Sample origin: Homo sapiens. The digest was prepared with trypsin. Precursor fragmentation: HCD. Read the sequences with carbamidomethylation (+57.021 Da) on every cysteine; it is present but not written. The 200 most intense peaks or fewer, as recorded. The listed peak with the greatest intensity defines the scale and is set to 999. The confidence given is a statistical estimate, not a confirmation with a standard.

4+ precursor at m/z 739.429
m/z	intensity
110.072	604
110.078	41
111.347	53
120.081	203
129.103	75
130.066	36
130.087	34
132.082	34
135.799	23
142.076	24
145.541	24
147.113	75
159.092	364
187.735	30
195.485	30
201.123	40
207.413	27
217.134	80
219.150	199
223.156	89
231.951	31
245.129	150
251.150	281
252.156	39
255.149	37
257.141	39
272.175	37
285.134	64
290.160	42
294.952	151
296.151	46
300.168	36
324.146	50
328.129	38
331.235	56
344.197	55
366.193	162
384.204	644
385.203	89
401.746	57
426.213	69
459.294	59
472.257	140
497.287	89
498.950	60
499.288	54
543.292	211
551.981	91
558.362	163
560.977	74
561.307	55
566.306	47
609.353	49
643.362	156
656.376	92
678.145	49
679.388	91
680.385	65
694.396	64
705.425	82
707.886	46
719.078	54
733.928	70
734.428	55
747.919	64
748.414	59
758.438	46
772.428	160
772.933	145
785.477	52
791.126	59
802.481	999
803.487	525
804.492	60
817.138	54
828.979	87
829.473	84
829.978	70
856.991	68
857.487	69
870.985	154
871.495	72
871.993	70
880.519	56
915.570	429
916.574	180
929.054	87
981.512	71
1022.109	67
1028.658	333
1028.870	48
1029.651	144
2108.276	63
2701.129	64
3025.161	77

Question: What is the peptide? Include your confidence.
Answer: VFHLSLSQSVVLRHHWILPFVQALK, probability 99%

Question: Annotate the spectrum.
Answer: 110.072: immonium H, 120.081: immonium F, 129.103: y1-H2O, 130.087: y1-NH3, 147.113: y1, 159.092: immonium W, 201.123: LS internal, 217.134: PF-CO internal, 219.150: a2, 223.156: HL-CO internal, 245.129: PF internal, 251.150: HL internal, 252.156: HL internal isotope, 257.141: FH-CO internal, 285.134: FH internal, 296.151: HW-CO internal, 324.146: HW internal, 331.235: y3, 344.197: PFV internal, 366.193: b3-H2O, 384.204: b3, 401.746: y7 2+, 459.294: y4, 472.257: PFVQ internal, 497.287: b4, 543.292: PFVQA internal, 558.362: y5, 566.306: b5-H2O, 656.376: PFVQAL internal, 679.388: b6-H2O, 680.385: b6-H2O isotope, 705.425: y6, 733.928: b13 2+, 734.428: b13 2+ isotope, 791.126: y20 3+, 802.481: y7, 803.487: y7 isotope, 804.492: y7 2nd isotope, 870.985: b15 2+, 915.570: y8, 916.574: y8 isotope, 929.054: y15 2+, 981.512: b9-H2O, 1022.109: y17 2+, 1028.658: y9

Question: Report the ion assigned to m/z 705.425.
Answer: m/z 705.425, ion y6, the last 6 residues (FVQALK), charge 1+.